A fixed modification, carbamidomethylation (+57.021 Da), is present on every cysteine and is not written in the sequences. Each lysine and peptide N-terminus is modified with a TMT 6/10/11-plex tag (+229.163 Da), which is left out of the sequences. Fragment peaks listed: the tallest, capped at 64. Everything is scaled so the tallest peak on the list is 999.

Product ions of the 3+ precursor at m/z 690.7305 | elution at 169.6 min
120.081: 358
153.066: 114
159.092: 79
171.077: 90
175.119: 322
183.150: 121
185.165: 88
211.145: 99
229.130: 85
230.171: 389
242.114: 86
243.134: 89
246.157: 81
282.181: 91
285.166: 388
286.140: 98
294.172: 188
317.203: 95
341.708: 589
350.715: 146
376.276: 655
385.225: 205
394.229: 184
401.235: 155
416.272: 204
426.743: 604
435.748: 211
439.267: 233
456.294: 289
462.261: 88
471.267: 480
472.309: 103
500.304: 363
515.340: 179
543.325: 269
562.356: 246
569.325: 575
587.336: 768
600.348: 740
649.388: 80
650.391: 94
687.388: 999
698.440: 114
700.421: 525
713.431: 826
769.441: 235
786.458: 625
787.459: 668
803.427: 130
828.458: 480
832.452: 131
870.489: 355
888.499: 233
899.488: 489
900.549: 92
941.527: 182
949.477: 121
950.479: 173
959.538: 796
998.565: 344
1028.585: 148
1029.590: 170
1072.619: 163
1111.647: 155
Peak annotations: 175.119 = y1 | 246.157 = y2 | 456.294 = y4 | 543.325 = y5 | 600.348 = y6 | 713.431 = y7 | 828.458 = y8 | 899.488 = y9 | 998.565 = y10 | 1111.647 = y11 | 401.235 = b2 | 500.304 = b3 | 587.336 = b4 | 700.421 = b5 | 787.459 = b6 | 888.499 = b7 | 959.538 = b8 | 1072.619 = b9 | 229.130 = y2-NH3 | 439.267 = y4-NH3 | 569.325 = b4-H2O | 769.441 = b6-H2O | 870.489 = b7-H2O | 941.527 = b8-H2O | 472.309 = a3 | 183.150 = PL-CO internal | 211.145 = PL internal | 242.114 = GSP internal | 282.181 = PLA internal | 286.140 = VAD internal | 230.171 = cleaved tag
Peptide candidates:
1) GNVSLSTAIVADLGSPLAR, probability 99%
Modifications: only the fixed ones
Monoisotopic mass: 2069.1684 Da
Intensity explained: 56%
Protein: Major facilitator superfamily domain-containing protein 10 (MFSD10, Q14728)
Organism: Homo sapiens
Neutral mass: 2069.170 Da
Residues the ladder does not order: G1-N2, P16-L17

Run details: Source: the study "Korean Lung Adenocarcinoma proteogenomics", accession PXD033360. Sample: Homo sapiens. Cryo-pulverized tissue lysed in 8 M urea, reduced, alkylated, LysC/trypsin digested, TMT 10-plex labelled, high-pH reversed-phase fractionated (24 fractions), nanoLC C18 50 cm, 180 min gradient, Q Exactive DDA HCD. Experimental condition: material: lung tissue; clinical group: never-smoker lung adenocarcinoma without EGFR or ALK alteration; extract: tryptic peptides, high-pH reversed-phase fraction, global proteome; fraction: 7. Protein cleavage by trypsin. Fragmentation was carried out by HCD, with Q Exactive as the instrument.